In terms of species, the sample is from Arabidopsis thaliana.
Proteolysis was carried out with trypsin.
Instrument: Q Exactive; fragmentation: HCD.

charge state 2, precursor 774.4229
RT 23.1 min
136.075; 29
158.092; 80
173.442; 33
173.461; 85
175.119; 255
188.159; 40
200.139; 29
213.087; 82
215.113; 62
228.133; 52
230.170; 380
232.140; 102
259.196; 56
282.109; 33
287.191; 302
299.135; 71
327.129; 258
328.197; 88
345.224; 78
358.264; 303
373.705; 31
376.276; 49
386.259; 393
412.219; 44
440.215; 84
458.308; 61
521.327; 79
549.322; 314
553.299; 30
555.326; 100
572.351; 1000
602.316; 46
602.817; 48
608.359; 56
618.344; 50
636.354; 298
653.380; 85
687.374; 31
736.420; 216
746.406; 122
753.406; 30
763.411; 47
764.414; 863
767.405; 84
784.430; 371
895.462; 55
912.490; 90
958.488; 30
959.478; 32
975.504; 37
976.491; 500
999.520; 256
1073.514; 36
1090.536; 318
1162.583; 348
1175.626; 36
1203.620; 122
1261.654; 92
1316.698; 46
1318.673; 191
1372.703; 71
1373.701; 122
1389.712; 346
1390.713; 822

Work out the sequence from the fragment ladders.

The 2+ precursor at m/z 774.4229 corresponds to a neutral mass of 1546.831 Da.

In the y series, reading runs from the C-terminus and begins at water plus a proton (19.018):
y1 175.119: +156.101 = R
y2 232.140: +57.021 = G
y3 345.224: +113.084 = L/I
y4 458.308: +113.084 = L/I
y5 572.351: +114.043 = N
y6 687.374: +115.023 = D
y7 784.430: +97.056 = P
y8 912.490: +128.060 = Q
y9 999.520: +87.030 = S
y10 1162.583: +163.063 = Y
y11 1261.654: +99.071 = V
Last y -> MH+ (whole peptide): 286.18 = G with the terminal +229.16

With a proton (1.007) as the starting point, the b ladder from the N-terminus reads:
b1 287.191: +286.184 = G with the terminal +229.16
b2 386.259: +99.068 = V
b3 549.322: +163.063 = Y
b4 636.354: +87.032 = S
b5 764.414: +128.060 = Q
b7 976.491: +212.077 = possibly D + P
b8 1090.536: +114.045 = N
b9 1203.620: +113.084 = L/I
b10 1316.698: +113.078 = L/I
Step from the final b ion to the whole peptide (MH+ - H2O): 213.13 = possibly G + R, or N + V

The spectrum is assigned to (+229.16)-GVYSQPDNILGR, calculated mass 1546.831 Da. The steps do not tell L from I, so the letters chosen there are not shown by the ladders.

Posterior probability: 99%
Fragment matches: 175.12 is y1; 232.14 is y2; 345.22 is y3; 458.31 is y4; 572.35 is y5; 687.37 is y6; 784.43 is y7; 912.49 is y8; 999.52 is y9; 1162.58 is y10; 1261.65 is y11; 287.19 is b1; 386.26 is b2; 549.32 is b3; 636.35 is b4; 764.41 is b5; 976.49 is b7; 1090.54 is b8; 1203.62 is b9; 1316.70 is b10; 158.09 is y1-NH3; 215.11 is y2-NH3; 328.20 is y3-NH3; 555.33 is y5-NH3; 767.41 is y7-NH3; 895.46 is y8-NH3; 618.34 is b4-H2O; 746.41 is b5-H2O; 958.49 is b7-H2O; 1073.51 is b8-NH3; 259.20 is a1; 358.26 is a2; 521.33 is a3; 608.36 is a4; 736.42 is a5; 1175.63 is a9; 200.14 is internal-NI-CO; 213.09 is internal-PD; 228.13 is internal-NI; 327.13 is internal-PDN; 440.22 is internal-PDNI; 553.30 is internal-PDNIL; 136.08 is immonium Y; 230.17 is whole tag